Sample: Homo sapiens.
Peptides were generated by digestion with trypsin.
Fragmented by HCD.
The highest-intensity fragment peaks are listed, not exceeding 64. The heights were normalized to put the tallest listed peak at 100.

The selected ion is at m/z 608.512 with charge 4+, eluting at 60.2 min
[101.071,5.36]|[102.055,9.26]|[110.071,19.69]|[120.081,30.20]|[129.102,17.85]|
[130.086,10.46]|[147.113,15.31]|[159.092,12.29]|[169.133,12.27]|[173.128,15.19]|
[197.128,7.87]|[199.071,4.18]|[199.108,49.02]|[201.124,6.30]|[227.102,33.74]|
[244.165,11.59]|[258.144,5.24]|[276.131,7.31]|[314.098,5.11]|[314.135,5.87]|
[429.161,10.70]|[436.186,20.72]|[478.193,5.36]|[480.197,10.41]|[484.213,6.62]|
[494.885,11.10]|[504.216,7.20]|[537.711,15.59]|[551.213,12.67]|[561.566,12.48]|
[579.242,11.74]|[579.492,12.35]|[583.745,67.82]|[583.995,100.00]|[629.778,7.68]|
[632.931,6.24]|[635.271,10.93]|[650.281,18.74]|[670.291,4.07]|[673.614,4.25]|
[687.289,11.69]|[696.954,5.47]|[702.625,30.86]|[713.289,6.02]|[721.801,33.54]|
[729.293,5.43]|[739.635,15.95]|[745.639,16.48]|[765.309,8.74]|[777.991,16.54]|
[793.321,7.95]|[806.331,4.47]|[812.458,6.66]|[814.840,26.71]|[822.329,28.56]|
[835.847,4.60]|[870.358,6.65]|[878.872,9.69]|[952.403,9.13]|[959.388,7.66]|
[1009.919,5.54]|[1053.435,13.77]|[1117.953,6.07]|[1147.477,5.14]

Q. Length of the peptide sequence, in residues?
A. 20 amino acid residues.

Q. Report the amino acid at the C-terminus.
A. Residue: lysine (K).

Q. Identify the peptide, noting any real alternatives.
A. VPESDFQWPRDDHGDVDC(+57.02)EK, very high

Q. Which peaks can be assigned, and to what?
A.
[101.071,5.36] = Q immonium|[102.055,9.26] = E immonium|[110.071,19.69] = H immonium|[120.081,30.20] = F immonium|[129.102,17.85] = y1-H2O|
[130.086,10.46] = y1-NH3|[147.113,15.31] = y1|[159.092,12.29] = W immonium|[169.133,12.27] = a2|[173.128,15.19] = n/a|
[197.128,7.87] = b2|[199.071,4.18] = n/a|[199.108,49.02] = int(PE-CO)|[201.124,6.30] = n/a|[227.102,33.74] = int(PE)|
[244.165,11.59] = n/a|[258.144,5.24] = y2-H2O|[276.131,7.31] = n/a|[314.098,5.11] = n/a|[314.135,5.87] = int(PES)|
[429.161,10.70] = int(PESD)|[436.186,20.72] = y3|[478.193,5.36] = int(SDFQ)|[480.197,10.41] = y8(2+)|[484.213,6.62] = int(PRDD)|
[494.885,11.10] = n/a|[504.216,7.20] = n/a|[537.711,15.59] = y9(2+)|[551.213,12.67] = y4|[561.566,12.48] = n/a|
[579.242,11.74] = n/a|[579.492,12.35] = n/a|[583.745,67.82] = y19(4+)|[583.995,100.00] = y19(4+) 13C|[629.778,7.68] = n/a|
[632.931,6.24] = n/a|[635.271,10.93] = y15(3+)|[650.281,18.74] = y5|[670.291,4.07] = n/a|[673.614,4.25] = y16(3+)|
[687.289,11.69] = n/a|[696.954,5.47] = n/a|[702.625,30.86] = y17(3+)|[713.289,6.02] = y12-NH3(2+)|[721.801,33.54] = y12(2+)|
[729.293,5.43] = n/a|[739.635,15.95] = n/a|[745.639,16.48] = y18(3+)|[765.309,8.74] = y6|[777.991,16.54] = y19(3+)|
[793.321,7.95] = n/a|[806.331,4.47] = y13-NH3(2+)|[812.458,6.66] = n/a|[814.840,26.71] = y13(2+)|[822.329,28.56] = y7|
[835.847,4.60] = n/a|[870.358,6.65] = y14-NH3(2+)|[878.872,9.69] = y14(2+)|[952.403,9.13] = y15(2+)|[959.388,7.66] = y8|
[1009.919,5.54] = y16(2+)|[1053.435,13.77] = y17(2+)|[1117.953,6.07] = y18(2+)|[1147.477,5.14] = n/a